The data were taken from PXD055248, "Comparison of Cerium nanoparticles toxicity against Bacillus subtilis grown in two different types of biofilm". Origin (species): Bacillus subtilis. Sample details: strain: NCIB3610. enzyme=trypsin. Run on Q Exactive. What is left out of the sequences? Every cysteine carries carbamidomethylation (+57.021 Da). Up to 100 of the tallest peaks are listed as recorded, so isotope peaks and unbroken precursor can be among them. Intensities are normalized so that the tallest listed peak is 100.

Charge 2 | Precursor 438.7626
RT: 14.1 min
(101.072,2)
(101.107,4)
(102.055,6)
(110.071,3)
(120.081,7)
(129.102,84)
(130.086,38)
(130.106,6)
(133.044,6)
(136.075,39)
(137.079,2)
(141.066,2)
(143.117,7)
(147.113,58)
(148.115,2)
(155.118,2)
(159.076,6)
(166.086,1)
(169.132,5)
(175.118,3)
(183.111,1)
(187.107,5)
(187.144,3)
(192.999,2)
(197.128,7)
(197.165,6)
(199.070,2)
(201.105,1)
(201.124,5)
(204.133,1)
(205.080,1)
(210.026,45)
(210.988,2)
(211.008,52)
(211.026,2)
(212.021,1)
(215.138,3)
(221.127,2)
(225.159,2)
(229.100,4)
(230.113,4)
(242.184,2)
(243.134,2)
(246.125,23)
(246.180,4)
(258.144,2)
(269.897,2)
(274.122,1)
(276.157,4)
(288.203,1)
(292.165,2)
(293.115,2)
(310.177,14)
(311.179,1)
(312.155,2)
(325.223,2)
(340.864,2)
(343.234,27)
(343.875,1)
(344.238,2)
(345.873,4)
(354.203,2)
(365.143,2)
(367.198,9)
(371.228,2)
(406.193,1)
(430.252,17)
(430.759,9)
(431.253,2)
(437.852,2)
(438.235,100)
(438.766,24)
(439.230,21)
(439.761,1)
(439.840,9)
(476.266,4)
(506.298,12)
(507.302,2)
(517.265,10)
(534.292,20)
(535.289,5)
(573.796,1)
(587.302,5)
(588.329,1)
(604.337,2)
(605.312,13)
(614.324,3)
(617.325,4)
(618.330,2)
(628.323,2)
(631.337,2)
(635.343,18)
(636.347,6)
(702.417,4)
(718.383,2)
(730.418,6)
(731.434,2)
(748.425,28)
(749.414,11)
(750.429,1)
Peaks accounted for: 147.113: y1 +K; 246.180: y2 +V; 343.234: y3 +P; 506.298: y4 +Y; 635.343: y5 +Q(deam); 748.425: y6 +L; 242.184: b2 +KL; 371.228: b3 +Q(deam); 534.292: b4 +Y; 631.337: b5 +P; 730.418: b6 +V; 129.102: y1-H2O; 130.086: y1-NH3; 325.223: y3-H2O; 225.159: b2-NH3; 354.203: b3-NH3; 517.265: b4-NH3; 614.324: b5-NH3; 101.107: a1; 702.417: a6; 430.252: precursor-NH3++; 438.766: precursor++; 169.132: int(PV-CO); 197.128: int(PV); 215.138: int(LQ(deam)-CO); 243.134: int(LQ(deam)); 293.115: int(Q(deam)Y); 136.075: imm. Y; 130.106: y1-H2O isotope; 137.079: imm. Y isotope; 148.115: y1 isotope; 344.238: y3 isotope; 507.302: y4 isotope; 636.347: y5 isotope
Peptide matches:
1) KLQ(deam)YPVK (confidence 0.99)
Modified residues: deamidation on Q3; Precursor mass error: -1.1 ppm; Matched intensity: 49%; Backbone bonds with an ion: 6 of 6; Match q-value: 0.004; Observed mass: 875.511 Da; Order taken from the database: none